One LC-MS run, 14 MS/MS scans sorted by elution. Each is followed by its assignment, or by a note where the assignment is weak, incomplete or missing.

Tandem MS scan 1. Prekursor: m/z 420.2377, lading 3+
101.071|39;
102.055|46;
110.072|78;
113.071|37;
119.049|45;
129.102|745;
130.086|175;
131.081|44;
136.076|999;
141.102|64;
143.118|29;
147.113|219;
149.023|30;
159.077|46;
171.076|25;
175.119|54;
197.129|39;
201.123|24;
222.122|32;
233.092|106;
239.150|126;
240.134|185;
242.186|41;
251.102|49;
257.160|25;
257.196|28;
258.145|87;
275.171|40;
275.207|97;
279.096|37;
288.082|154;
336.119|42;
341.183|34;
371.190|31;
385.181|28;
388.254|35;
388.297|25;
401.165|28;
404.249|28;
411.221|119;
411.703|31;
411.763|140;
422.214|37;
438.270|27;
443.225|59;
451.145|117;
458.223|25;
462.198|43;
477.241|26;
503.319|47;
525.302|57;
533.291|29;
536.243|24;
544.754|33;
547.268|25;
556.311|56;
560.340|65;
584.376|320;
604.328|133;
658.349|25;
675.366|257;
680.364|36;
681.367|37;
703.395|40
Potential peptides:
* KQE(cam)IVAEKEK (moderate, 75%)
Peaks accounted for: 101.071 -> imm. Q, 102.055 -> imm. E, 129.102 -> y1-H2O, 130.086 -> y1-NH3, 147.113 -> y1, 239.150 -> b2-H2O, 240.134 -> b2-NH3, 257.160 -> b2, 258.145 -> y2-H2O, 404.249 -> y3, 443.225 -> b3, 458.223 -> internal AEKE, 533.291 -> y4, 556.311 -> b4, 604.328 -> y5, 703.395 -> y6

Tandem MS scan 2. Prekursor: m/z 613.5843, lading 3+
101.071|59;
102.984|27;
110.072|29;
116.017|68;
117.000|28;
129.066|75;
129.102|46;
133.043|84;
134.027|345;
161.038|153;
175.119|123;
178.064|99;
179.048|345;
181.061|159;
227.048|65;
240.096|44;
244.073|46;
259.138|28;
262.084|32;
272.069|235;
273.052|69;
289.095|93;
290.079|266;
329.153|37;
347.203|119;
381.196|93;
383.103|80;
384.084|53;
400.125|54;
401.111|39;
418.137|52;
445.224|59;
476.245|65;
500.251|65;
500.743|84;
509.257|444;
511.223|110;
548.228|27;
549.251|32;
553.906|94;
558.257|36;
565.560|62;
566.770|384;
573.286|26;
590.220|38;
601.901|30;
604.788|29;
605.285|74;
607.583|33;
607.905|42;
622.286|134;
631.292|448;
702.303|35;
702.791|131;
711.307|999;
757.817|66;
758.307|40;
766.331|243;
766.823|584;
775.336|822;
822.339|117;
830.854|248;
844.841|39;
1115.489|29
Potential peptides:
* C(cam)Q(deam)QC(cam)EDQQREEATR (very high, 99%)
Elemental formula: C68H111N25O31S2; Precursor error: -0.5 ppm; Explained intensity: 72%
Peaks accounted for: 101.071 -> imm. Q, 133.043 -> a1, 175.119 -> y1, 259.138 -> y2-NH3, 262.084 -> a2, 272.069 -> b2-H2O, 273.052 -> b2-NH3, 289.095 -> internal QC(cam), 290.079 -> b2, 347.203 -> y3, 381.196 -> y6^2, 400.125 -> b3-H2O, 401.111 -> b3-NH3, 418.137 -> b3, 445.224 -> y7^2, 476.245 -> y4, 500.251 -> y8-H2O^2, 500.743 -> y8-NH3^2, 509.257 -> y8^2, 558.257 -> y9-NH3^2, 566.770 -> y9^2, 605.285 -> y5, 607.583 -> prec-H2O^3, 607.905 -> prec-NH3^3, 622.286 -> y10-H2O^2, 631.292 -> y10^2, 702.303 -> y11-H2O^2, 702.791 -> y11-NH3^2, 711.307 -> y11^2, 766.331 -> y12-H2O^2, 766.823 -> y12-NH3^2, 775.336 -> y12^2, 830.854 -> y13-H2O^2

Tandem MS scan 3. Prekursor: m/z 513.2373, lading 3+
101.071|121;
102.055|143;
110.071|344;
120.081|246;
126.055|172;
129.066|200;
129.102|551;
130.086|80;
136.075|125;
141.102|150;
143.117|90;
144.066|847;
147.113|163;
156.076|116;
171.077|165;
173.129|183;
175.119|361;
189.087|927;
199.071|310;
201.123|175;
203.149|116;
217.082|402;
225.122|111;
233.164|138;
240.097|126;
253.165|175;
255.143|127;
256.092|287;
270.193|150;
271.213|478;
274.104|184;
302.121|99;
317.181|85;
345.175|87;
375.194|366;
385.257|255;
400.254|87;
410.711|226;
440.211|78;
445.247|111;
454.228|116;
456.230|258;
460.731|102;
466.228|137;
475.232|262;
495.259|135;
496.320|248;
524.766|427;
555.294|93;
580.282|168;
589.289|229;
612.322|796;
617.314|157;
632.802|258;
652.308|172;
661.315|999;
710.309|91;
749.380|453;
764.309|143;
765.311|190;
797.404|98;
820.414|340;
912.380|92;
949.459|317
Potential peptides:
* DTGSEVEAHGVSH(cam)R (moderate, 75%)
Peaks accounted for: 102.055 -> imm. E, 110.071 -> imm. H, 175.119 -> y1, 189.087 -> a2, 199.071 -> b2-H2O, 217.082 -> b2, 256.092 -> b3-H2O, 274.104 -> b3, 375.194 -> y6^2, 410.711 -> y7^2, 456.230 -> y3, 466.228 -> y8-H2O^2, 475.232 -> y8^2, 524.766 -> y9^2, 555.294 -> y4, 580.282 -> y10-H2O^2, 589.289 -> y10^2, 612.322 -> y5, 632.802 -> y11^2, 652.308 -> y12-H2O^2, 661.315 -> y12^2, 749.380 -> y6, 820.414 -> y7, 949.459 -> y8

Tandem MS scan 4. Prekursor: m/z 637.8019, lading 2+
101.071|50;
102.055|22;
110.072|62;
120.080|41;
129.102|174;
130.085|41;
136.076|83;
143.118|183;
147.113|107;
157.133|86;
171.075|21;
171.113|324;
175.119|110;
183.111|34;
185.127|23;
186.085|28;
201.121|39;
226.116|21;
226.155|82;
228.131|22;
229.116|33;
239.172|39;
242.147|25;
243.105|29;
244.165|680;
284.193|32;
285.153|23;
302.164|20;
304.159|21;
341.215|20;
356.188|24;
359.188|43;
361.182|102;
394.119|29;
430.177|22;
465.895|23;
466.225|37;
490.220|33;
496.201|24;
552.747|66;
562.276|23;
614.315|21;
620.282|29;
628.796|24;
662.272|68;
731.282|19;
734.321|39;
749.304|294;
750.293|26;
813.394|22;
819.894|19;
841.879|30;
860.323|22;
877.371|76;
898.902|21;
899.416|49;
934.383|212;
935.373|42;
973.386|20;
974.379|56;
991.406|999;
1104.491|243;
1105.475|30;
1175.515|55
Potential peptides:
* VAIGGQSD(cam)EGER (moderate, 65%)
* VAIGGQSDE(cam)GER (very low, 5%)
The peaks do not settle the modification site.
Peaks accounted for for the leading candidate: 101.071 -> imm. Q, 102.055 -> imm. E, 143.118 -> a2, 157.133 -> internal AI-CO, 171.113 -> b2, 175.119 -> y1, 185.127 -> internal AI, 186.085 -> internal GQ, 228.131 -> internal IGG, 242.147 -> internal AIG, 284.193 -> b3, 304.159 -> y2, 341.215 -> b4, 361.182 -> y3, 430.177 -> y7-H2O^2, 490.220 -> y4, 496.201 -> y9^2, 552.747 -> y10^2, 628.796 -> prec-H2O^2, 662.272 -> y5, 731.282 -> y6-H2O, 749.304 -> y6, 860.323 -> y7-NH3, 877.371 -> y7, 934.383 -> y8, 973.386 -> y9-H2O, 974.379 -> y9-NH3, 991.406 -> y9, 1104.491 -> y10, 1175.515 -> y11

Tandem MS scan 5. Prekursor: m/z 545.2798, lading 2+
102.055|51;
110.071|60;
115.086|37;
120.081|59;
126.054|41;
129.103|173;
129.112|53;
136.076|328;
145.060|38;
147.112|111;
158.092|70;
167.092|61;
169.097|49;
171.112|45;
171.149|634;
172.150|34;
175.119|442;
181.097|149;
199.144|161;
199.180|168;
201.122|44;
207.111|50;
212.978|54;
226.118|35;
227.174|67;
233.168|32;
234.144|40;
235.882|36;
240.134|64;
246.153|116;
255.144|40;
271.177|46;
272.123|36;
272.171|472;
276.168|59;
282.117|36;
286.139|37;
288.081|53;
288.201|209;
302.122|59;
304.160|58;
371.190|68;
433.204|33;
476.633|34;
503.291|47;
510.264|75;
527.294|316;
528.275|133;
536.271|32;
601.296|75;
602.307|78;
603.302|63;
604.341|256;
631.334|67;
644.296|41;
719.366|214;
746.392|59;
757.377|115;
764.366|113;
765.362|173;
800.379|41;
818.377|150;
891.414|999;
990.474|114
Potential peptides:
* VVD(cam)DTNITR (high, 90%)
Elemental formula: C44H76N14O18; Precursor error: -1.1 ppm; Explained intensity: 42%
Peaks accounted for: 129.112 -> imm. R, 158.092 -> y1-NH3, 171.149 -> a2, 175.119 -> y1, 199.144 -> b2, 272.123 -> internal VD(cam), 276.168 -> y2, 288.081 -> internal D(cam)D, 371.190 -> b3, 503.291 -> y4, 536.271 -> prec-H2O^2, 604.341 -> y5, 719.366 -> y6, 891.414 -> y7, 990.474 -> y8

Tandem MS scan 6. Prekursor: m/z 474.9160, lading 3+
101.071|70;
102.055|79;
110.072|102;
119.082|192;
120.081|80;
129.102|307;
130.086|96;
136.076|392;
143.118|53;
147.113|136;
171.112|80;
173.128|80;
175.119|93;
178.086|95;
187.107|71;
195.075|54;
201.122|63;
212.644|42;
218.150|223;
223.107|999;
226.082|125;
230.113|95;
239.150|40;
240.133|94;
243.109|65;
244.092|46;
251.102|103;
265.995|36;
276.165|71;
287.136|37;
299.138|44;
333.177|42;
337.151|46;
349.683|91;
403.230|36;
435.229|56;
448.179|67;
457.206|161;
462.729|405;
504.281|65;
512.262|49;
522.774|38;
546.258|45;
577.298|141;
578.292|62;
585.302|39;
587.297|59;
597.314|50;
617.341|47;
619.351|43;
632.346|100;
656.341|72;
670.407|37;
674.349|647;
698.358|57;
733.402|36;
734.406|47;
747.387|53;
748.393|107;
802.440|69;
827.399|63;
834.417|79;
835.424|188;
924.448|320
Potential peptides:
* TQGLVPEH(cam)VETR (moderate, 70%)
Peaks accounted for: 101.071 -> imm. Q, 102.055 -> imm. E, 110.072 -> imm. H, 175.119 -> y1, 230.113 -> b2, 276.165 -> y2, 287.136 -> b3, 349.683 -> y5^2, 462.729 -> y7^2, 504.281 -> y4, 512.262 -> y8^2, 597.314 -> y10^2, 698.358 -> y5, 827.399 -> y6, 924.448 -> y7

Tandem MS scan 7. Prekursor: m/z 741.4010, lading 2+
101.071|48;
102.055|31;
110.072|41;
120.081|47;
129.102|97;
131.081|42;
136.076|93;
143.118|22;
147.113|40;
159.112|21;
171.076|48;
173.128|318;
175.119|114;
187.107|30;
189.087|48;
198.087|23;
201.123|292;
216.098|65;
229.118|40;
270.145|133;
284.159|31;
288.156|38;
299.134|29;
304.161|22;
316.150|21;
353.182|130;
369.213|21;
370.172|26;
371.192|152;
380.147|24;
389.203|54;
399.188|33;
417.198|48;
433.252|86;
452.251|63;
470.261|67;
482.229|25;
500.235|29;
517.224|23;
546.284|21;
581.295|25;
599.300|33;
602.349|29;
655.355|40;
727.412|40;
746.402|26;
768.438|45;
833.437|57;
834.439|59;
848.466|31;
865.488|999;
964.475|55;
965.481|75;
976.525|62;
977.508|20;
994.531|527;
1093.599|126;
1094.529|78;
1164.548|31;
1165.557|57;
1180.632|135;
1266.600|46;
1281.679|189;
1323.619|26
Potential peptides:
* TVTSVEPLN(-nh3)GNLVR (very low, 35%)
* TVTSVEPLNGN(-nh3)LVR (very low, 35%)
The peaks do not settle the modification site.
Peaks accounted for for the leading candidate: 102.055 -> imm. E, 159.112 -> internal SV-CO, 171.076 -> internal TS-H2O, 173.128 -> a2, 175.119 -> y1, 187.107 -> internal SV, 189.087 -> internal TS, 201.123 -> b2, 229.118 -> internal VE, 270.145 -> internal VTS-H2O, 284.159 -> b3-H2O, 288.156 -> internal VTS, 316.150 -> internal SVE, 371.192 -> b4-H2O, 389.203 -> b4, 417.198 -> internal TSVE, 433.252 -> y8^2, 470.261 -> b5-H2O, 599.300 -> b6-H2O, 655.355 -> y6, 768.438 -> y7, 848.466 -> y8-NH3, 865.488 -> y8, 976.525 -> y9-H2O, 977.508 -> y9-NH3, 994.531 -> y9, 1093.599 -> y10, 1180.632 -> y11, 1281.679 -> y12

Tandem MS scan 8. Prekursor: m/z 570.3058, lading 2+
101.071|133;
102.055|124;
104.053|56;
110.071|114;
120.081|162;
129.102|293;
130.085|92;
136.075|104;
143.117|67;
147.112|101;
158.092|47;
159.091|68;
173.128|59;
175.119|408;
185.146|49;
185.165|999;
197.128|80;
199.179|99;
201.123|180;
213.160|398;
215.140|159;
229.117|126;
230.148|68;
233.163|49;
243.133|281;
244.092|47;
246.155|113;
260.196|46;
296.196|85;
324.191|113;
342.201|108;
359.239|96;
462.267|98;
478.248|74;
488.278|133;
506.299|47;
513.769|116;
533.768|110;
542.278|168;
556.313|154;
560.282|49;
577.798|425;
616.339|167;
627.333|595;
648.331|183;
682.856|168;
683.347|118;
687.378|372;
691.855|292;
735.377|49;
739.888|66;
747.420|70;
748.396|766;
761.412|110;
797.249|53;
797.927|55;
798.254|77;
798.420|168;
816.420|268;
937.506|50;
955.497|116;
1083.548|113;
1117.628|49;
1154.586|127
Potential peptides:
* ELVE(-h2o)AQELAR (high, 85%)
Elemental formula: C49H82N14O17; Precursor error: -1.0 ppm; Explained intensity: 22%
Peaks accounted for: 101.071 -> imm. Q, 102.055 -> a1, 158.092 -> y1-NH3, 175.119 -> y1, 215.140 -> a2, 243.133 -> b2, 246.155 -> y2, 324.191 -> b3-H2O, 342.201 -> b3, 359.239 -> y3, 488.278 -> y4, 616.339 -> y5, 687.378 -> y6

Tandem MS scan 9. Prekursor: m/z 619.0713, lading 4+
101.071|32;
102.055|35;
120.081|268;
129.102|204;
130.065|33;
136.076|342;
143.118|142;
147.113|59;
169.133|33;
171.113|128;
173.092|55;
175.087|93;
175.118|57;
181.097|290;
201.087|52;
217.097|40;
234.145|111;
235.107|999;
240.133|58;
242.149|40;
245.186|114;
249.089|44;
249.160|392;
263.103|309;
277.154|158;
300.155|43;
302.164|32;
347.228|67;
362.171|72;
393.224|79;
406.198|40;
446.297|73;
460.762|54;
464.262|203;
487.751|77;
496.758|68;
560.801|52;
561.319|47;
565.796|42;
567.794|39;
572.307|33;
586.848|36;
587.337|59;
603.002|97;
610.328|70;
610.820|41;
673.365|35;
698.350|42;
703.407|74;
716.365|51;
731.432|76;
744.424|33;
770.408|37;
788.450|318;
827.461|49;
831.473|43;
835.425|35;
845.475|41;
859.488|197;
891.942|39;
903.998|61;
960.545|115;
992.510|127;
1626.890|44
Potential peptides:
* AKLQ(deam)EEIQLREEAENNLAAFR (very low, 20%)
* AKLQEEIQ(deam)LREEAENNLAAFR (very low, 15%)
* AKLQEEIQLREEAEN(deam)NLAAFR (very low, 10%)
The peaks do not settle the modification site.
Peaks accounted for for the leading candidate: 101.071 -> imm. Q, 102.055 -> imm. E, 120.081 -> imm. F, 175.118 -> y1, 277.154 -> b5-H2O^2, 393.224 -> y3, 464.262 -> y4, 770.408 -> b13^2, 891.942 -> b15^2

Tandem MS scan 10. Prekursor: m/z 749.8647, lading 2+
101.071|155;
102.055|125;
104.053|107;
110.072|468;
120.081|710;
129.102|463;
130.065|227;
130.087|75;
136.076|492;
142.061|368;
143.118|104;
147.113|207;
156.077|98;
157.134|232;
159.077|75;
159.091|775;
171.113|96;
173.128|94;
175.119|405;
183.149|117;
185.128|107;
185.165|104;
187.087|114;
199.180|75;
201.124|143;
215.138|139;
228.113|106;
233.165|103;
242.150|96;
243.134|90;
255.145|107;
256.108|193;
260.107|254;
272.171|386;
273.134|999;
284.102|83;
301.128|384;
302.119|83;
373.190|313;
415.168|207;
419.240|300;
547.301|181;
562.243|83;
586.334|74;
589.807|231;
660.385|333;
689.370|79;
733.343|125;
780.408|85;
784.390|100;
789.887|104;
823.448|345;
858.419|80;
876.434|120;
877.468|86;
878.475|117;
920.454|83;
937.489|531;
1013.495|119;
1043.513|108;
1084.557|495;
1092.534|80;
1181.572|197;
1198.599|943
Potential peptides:
* (cam)-GWNFNYLQFPR (moderate, 70%)
Peaks accounted for: 101.071 -> imm. Q, 120.081 -> imm. F, 136.076 -> imm. Y, 159.091 -> imm. W, 175.119 -> y1, 242.150 -> internal LQ, 255.145 -> y2-NH3, 272.171 -> y2, 273.134 -> a2, 301.128 -> b2, 415.168 -> b3, 419.240 -> y3, 547.301 -> y4, 562.243 -> b4, 660.385 -> y5, 823.448 -> y6, 920.454 -> y7-NH3, 937.489 -> y7, 1084.557 -> y8, 1181.572 -> y9-NH3, 1198.599 -> y9

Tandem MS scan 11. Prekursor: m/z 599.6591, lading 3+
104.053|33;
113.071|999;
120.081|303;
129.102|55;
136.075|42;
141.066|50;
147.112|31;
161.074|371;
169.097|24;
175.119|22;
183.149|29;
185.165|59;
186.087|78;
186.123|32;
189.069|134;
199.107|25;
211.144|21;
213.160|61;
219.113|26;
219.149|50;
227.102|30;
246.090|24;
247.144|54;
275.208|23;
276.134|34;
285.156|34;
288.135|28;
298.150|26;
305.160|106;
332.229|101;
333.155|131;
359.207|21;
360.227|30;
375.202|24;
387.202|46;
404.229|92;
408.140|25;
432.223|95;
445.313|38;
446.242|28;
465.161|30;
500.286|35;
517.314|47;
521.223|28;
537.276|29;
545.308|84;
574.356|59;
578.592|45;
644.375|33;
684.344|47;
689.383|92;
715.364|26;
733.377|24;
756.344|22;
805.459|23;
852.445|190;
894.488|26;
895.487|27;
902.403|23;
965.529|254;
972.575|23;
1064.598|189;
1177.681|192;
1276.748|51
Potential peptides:
* GMGGAFVLVLYDEIK(cam)K (moderate, 70%)
Peaks accounted for: 104.053 -> imm. M, 120.081 -> imm. F, 129.102 -> y1-H2O, 136.075 -> imm. Y, 147.112 -> y1, 161.074 -> a2, 185.165 -> internal VL-CO, 186.087 -> internal GGA, 189.069 -> b2, 213.160 -> internal VL, 219.113 -> internal AF, 219.149 -> internal FV-CO, 246.090 -> b3, 247.144 -> internal FV, 276.134 -> internal GAF, 332.229 -> y2, 333.155 -> internal GGAF, 360.227 -> internal FVL, 375.202 -> internal GAFV, 408.140 -> internal YDE, 445.313 -> y3, 521.223 -> internal LYDE, 574.356 -> y4, 689.383 -> y5, 715.364 -> b8-H2O, 852.445 -> y6, 965.529 -> y7, 1064.598 -> y8, 1177.681 -> y9, 1276.748 -> y10

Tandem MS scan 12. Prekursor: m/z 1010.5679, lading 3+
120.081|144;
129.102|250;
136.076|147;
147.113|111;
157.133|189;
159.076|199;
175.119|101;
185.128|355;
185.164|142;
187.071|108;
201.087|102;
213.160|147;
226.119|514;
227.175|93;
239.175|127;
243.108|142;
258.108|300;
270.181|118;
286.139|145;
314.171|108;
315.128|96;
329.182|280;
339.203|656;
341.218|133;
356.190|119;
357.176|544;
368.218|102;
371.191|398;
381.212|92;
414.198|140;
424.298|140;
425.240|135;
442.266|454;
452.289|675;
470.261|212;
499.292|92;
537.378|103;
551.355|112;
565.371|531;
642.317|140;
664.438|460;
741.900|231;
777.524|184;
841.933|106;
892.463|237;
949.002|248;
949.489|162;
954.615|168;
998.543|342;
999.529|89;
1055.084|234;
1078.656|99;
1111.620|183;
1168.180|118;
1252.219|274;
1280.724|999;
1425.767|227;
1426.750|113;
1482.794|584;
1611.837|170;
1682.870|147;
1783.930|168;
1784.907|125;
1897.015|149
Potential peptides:
* IAEGVPQLLIVLTAEPSGD(cam)DVRGPSVVLK (very low, 35%)
* IAEGVPQLLIVLTAEPSGDD(cam)VRGPSVVLK (very low, 35%)
The peaks do not settle the modification site.
Peaks accounted for for the leading candidate: 129.102 -> y1-H2O, 147.113 -> y1, 157.133 -> a2, 185.128 -> b2, 258.108 -> internal AEG, 286.139 -> internal EGV, 314.171 -> b3, 339.203 -> internal PQL, 341.218 -> y7-H2O^2, 357.176 -> internal AEGV, 371.191 -> b4, 442.266 -> a5, 452.289 -> internal PQLL, 470.261 -> b5, 565.371 -> internal PQLLI, 664.438 -> internal PQLLIV, 741.900 -> y14^2, 841.933 -> y16^2, 892.463 -> y17^2, 949.002 -> y18^2, 954.615 -> y9, 998.543 -> y19^2, 1055.084 -> y20^2, 1111.620 -> y21^2, 1168.180 -> y22^2, 1280.724 -> y24^2, 1482.794 -> y14, 1611.837 -> y15, 1682.870 -> y16, 1783.930 -> y17, 1897.015 -> y18

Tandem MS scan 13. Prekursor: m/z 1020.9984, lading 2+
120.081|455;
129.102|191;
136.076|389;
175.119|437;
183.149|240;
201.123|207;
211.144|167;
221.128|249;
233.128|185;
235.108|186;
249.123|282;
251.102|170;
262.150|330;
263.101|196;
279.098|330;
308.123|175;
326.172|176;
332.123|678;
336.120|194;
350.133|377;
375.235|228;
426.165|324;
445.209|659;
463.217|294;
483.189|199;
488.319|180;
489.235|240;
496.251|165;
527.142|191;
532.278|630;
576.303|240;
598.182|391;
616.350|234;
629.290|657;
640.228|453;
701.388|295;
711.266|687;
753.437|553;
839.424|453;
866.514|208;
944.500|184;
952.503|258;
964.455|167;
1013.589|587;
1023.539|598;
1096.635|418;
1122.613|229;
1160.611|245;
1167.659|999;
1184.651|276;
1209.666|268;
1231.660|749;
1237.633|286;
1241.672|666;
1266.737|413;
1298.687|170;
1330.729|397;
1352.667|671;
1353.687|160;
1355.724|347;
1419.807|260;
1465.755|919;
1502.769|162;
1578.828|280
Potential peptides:
* LPDYC(triox)AVAM(ox)FIHQLLSR (high, 90%)
Elemental formula: C90H141N23O27S2; Precursor error: +0.7 ppm; Explained intensity: 40%
Peaks accounted for: 120.081 -> imm. F, 136.076 -> imm. Y, 175.119 -> y1, 183.149 -> a2, 211.144 -> b2, 262.150 -> y2, 326.172 -> b3, 375.235 -> y3, 488.319 -> y4, 489.235 -> b4, 527.142 -> internal PDYC(triox), 598.182 -> internal PDYC(triox)A, 640.228 -> b5, 701.388 -> y12^2, 711.266 -> b6, 753.437 -> y6, 866.514 -> y7, 964.455 -> y16^2, 1013.589 -> y8, 1167.659 -> y10-CH4SO, 1231.660 -> y10, 1266.737 -> y11-CH4SO, 1330.729 -> y11

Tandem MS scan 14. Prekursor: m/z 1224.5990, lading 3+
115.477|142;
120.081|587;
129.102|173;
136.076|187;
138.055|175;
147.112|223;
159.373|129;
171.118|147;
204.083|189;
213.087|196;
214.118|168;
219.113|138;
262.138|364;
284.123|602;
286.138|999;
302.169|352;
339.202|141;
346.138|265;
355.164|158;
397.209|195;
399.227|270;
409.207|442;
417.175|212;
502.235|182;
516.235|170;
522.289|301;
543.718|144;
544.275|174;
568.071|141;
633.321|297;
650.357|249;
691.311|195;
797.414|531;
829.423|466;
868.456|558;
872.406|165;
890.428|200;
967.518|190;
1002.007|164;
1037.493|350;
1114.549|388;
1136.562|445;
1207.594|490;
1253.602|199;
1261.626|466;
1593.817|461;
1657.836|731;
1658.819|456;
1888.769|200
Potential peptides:
* DGLISFQEFVAFESVLC(cam)APDALFM(ox)VAFQLFDK at M+1 (very high, 99%)
Elemental formula: C172H252N36O49S2; Explained intensity: 73%
Peaks accounted for: 120.081 -> imm. F, 129.102 -> y1-H2O, 147.112 -> y1, 213.087 -> internal PD, 219.113 -> internal AF, 262.138 -> y2, 284.123 -> internal APD, 286.138 -> b3, 397.209 -> internal PDAL, 399.227 -> b4, 409.207 -> y3, 522.289 -> y4, 544.275 -> internal PDALF, 633.321 -> b6, 650.357 -> y5, 691.311 -> internal PDALFM(ox), 797.414 -> y6, 829.423 -> y14^2, 868.456 -> y7, 872.406 -> b8-H2O, 890.428 -> b8, 967.518 -> y8, 1037.493 -> b9, 1114.549 -> y9, 1136.562 -> b10, 1207.594 -> b11, 1261.626 -> y10, 1593.817 -> y14-CH4SO, 1657.836 -> y14

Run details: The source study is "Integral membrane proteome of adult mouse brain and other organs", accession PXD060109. Sample from Mus musculus. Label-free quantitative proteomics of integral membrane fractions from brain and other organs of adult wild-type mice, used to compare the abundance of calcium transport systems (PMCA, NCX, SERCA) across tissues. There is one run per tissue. The sample: genotype: wild type; material: bladder; extract: integral membrane fraction (carbonate-extracted); time: adult. The digest was prepared with trypsin.